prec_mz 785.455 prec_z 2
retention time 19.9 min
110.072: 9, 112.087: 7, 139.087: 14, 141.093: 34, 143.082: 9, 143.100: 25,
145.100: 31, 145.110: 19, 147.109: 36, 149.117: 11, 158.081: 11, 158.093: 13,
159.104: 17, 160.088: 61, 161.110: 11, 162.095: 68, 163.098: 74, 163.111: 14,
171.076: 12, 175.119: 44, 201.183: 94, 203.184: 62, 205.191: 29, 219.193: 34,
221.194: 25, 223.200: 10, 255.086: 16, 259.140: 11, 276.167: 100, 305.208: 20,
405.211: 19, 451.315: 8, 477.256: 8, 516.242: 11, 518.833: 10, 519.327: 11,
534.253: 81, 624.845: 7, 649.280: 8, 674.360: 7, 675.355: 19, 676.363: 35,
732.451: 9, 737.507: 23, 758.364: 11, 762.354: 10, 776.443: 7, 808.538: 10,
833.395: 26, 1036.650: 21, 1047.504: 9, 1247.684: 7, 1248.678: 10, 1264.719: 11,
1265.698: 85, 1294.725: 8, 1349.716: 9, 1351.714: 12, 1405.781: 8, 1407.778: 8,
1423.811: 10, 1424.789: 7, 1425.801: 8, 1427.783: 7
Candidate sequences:
1. (itraq8)-K(itraq8)ALDEETR [99%]
Calculated mass: 1568.8983 Da
Bond coverage: 7 of 7
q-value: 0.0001
Organism: Homo sapiens
Neutral mass: 1568.895 Da
Order not shown by the fragments: none
Peak assignments:
* 112.087 = imm(R-NH3)
* 158.093 = y1-NH3
* 175.119 = y1
* 259.140 = y2-NH3
* 276.167 = y2
* 405.211 = y3
* 516.242 = y4-H2O
* 518.833 = b4++
* 534.253 = y4
* 649.280 = y5
* 737.507 = b1
* 762.354 = y6
* 776.443 = parent-H2O++
* 808.538 = b2
* 833.395 = y7
* 1036.650 = b4
* 1294.725 = b6

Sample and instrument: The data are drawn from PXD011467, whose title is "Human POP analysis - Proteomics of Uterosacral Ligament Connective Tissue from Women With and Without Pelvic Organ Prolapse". The sample analysed here came from Homo sapiens. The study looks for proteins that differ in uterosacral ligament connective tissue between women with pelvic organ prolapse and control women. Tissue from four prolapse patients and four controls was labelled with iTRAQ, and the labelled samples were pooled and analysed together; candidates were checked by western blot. The proteins underwent trypsin digestion. The instrument was Q Exactive.